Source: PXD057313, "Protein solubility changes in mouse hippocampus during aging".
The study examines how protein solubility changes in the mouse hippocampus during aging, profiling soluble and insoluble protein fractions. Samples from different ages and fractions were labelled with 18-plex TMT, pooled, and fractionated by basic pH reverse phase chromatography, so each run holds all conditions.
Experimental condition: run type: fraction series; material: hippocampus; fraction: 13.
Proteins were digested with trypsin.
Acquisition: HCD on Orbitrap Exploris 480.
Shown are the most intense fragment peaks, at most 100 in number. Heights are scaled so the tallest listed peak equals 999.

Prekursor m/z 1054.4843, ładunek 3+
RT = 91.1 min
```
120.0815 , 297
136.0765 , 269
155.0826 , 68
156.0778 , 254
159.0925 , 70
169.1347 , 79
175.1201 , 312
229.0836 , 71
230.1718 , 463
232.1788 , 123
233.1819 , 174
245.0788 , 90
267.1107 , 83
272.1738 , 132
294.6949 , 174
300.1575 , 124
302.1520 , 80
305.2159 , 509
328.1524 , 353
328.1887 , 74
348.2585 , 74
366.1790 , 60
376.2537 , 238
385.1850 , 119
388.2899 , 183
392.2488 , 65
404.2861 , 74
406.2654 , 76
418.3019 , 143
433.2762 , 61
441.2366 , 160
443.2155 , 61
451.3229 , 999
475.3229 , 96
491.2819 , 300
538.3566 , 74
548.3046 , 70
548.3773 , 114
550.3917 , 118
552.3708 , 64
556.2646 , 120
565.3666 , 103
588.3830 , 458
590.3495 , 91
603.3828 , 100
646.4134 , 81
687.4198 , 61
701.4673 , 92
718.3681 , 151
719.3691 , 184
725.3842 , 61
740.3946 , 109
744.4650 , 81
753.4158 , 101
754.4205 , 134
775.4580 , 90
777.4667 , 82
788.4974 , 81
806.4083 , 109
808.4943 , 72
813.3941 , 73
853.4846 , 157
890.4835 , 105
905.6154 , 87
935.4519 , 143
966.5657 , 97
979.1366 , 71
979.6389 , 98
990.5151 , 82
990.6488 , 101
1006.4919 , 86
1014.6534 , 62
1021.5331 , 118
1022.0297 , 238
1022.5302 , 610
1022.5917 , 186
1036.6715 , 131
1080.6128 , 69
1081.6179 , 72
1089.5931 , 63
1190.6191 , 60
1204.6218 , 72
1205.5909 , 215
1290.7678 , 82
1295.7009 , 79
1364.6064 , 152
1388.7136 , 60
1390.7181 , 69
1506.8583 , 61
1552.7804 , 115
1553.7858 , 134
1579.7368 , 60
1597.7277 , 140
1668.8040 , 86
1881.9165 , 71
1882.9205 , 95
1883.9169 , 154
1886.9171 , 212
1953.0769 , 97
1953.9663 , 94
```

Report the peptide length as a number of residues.
Length: 26 residues.

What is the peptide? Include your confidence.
{"[Acetyl]-ADVLDLHEAGGEDFAMDEDGDESIHK[TMTpro]": 0.99}

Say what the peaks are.
y1 451.3229
tag ion 305.2159
y2 588.3830
b3 328.1524
imm(F) 120.0815
y2++ 294.6949
b4 441.2366
b13 1364.6064
b8 935.4519
a3 300.1575
b5 556.2646
b7 806.4083
y3 701.4673
b9 1006.4919
y4 788.4974
int DVL 328.1887
y8 1204.6218
b2 229.0836
y7 1089.5931
int DVLD 443.2155
y11 1579.7368
int DLH 366.1790